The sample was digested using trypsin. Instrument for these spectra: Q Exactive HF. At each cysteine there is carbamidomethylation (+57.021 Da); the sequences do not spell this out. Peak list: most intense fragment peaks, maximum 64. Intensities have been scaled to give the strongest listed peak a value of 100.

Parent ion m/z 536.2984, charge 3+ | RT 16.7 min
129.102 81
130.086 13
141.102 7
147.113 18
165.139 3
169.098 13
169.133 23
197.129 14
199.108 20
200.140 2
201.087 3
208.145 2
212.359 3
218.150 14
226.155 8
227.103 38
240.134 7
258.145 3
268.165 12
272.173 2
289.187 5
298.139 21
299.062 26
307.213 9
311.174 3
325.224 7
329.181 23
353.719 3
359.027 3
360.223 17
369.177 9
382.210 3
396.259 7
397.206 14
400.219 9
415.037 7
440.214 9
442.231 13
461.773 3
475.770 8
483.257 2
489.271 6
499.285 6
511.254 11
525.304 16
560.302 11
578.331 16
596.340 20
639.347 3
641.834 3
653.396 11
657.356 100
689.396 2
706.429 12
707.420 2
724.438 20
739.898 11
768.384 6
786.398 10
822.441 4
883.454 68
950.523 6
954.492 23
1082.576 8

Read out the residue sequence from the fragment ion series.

The precursor ion (m/z 536.2984, charge 3+) has a neutral mass of 1605.873 Da.

y series from the C-terminal end, starting value H2O + H+ (19.018):
y1 147.113: +128.095 = K
y2 218.150: +71.037 = A
y3 289.187: +71.037 = A
y4 360.223: +71.036 = A
y5 489.271: +129.048 = E
y6 560.302: +71.031 = A
y7 657.356: +97.054 = P
y8 786.398: +129.042 = E
y9 883.454: +97.056 = P
y10 954.492: +71.038 = A
y11 1082.576: +128.084 = K
Going from the last y ion to the whole peptide (MH+): 524.30 = a gap, left open

b series read N-terminus first; origin at a proton (1.007):
b2 226.155: +225.148 = possibly K + P
b3 325.224: +99.069 = V
b4 396.259: +71.035 = A
b5 525.304: +129.045 = E
b6 653.396: +128.092 = K
b7 724.438: +71.042 = A
b9 950.523: +226.085 = possibly E + P

What the steps support is [225.148 Da]VAEKAPEPAEAAAK; they leave the rest open.

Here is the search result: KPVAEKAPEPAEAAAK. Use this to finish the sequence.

Gap 225.148 -> KP (225.148)
The whole peptide comes to 1605.873 Da, against 1605.873 measured.

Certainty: high, 99%
Peaks accounted for:
657.356	y7
129.102	y1-H2O
883.454	y9
227.103	int. PE
329.181	y7++
169.133	int. PV-CO
954.492	y10
298.139	int. APE
724.438	b7
199.108	int. PE-CO
596.340	int. PVAEKA
147.113	y1
360.223	y4
525.304	b5
397.206	int. PVAE
218.150	y2
197.129	int. PV
130.086	y1-NH3
169.098	int. AP
442.231	y9++
706.429	b7-H2O
268.165	int. PVA
560.302	y6
653.396	b6
739.898	y15++
511.254	int. PAEAAA
786.398	y8
400.219	int. AEKA
440.214	int. PAEAA
307.213	b3-H2O
369.177	int. PAEA
1082.576	y11
226.155	b2
475.770	b9++
141.102	int. AP-CO
240.134	int. EK-H2O
396.259	b4
325.224	b3
950.523	b9
768.384	y8-H2O
489.271	y5
289.187	y3
641.834	y13++
258.145	int. EK
201.087	int. AE
639.347	y7-H2O
353.719	b7-H2O++
208.145	b2-H2O
200.140	y2-H2O
707.420	b7-NH3